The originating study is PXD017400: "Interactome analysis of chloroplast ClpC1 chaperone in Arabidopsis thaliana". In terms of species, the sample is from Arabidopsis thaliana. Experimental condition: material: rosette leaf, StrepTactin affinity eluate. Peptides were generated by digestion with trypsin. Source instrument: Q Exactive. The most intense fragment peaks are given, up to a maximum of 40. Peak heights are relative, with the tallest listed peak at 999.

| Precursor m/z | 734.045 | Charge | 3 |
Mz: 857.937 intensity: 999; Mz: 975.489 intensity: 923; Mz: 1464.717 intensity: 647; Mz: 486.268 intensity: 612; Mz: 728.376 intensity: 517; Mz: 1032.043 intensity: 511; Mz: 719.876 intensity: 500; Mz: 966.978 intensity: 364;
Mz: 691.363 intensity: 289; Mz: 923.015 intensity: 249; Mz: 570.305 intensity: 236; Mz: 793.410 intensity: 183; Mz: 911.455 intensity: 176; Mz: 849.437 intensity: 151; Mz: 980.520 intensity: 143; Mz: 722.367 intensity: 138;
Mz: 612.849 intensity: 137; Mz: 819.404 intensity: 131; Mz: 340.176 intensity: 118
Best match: HLQEFRLTNIEGFEPNQK, 90%
Mods: none
Molecular formula: C98H150N28O30
Theoretical neutral mass: 2199.1073 Da
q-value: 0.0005
Precursor neutral mass: 2199.113 Da
Fragment ions:
486.27 y4+
570.31 b9++
691.36 b11++
719.88 b12++
728.38 prec-NH3+++
793.41 b13++
819.40 y7+
857.94 b14++
911.46 y15++
966.98 y16-NH3++
975.49 y16++
1032.04 y17++